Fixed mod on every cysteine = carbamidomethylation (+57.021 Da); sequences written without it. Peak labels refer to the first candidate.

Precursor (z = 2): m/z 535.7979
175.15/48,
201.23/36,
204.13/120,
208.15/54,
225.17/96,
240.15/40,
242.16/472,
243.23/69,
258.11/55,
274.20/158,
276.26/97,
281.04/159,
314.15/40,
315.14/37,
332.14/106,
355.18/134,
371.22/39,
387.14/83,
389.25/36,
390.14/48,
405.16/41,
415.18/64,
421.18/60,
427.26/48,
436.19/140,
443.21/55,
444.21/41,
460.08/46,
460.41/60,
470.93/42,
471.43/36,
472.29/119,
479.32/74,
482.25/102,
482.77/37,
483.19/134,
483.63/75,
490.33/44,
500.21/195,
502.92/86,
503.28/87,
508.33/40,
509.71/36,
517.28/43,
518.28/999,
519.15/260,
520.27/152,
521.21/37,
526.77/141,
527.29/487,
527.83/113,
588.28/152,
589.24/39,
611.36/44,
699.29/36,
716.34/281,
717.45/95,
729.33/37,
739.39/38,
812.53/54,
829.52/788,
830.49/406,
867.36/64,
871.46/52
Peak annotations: 204.13: y2+, 225.17: b2-NH3+, 242.16: b2+, 314.15: y3-H2O+, 332.14: y3+, 355.18: b3+, 415.18: y7++, 443.21: y4-NH3+, 479.32: y8++, 483.19: b4+, 526.77: prec-H2O++, 588.28: y5+, 589.24: y5+ M+1, 611.36: b5+, 699.29: y6-NH3+, 716.34: y6+, 717.45: y6+ M+1, 739.39: b6+, 829.52: y7+, 830.49: y7+ M+1, 867.36: b7+
Likeliest peptide: LQLQQQQGK 99%
Mods: none; Molecular formula: C45H79N15O15; Calculated monoisotopic mass: 1069.5880 Da; Mass error: -6.3 ppm; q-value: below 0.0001; Precursor neutral mass: 1069.581 Da

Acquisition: The specimen is from Prymnesium parvum. Bottom-up label-free proteomics of the haptophyte alga Prymnesium parvum strain 12B1, aimed at finding tryptic peptides that confirm expression of the putative giant PKZILLA polyketide synthase proteins. One cell pellet was digested and injected three times as technical replicates. Conditions of this sample: strain: 12B1; material: lyophilized cell pellet; extract: tryptic peptides (urea/SDS lysate). Peptides were produced with trypsin as the protease. Spectra were acquired by CID fragmentation; the instrument was Orbitrap Fusion. Fragments were measured at unit resolution, so match them within 0.5 m/z.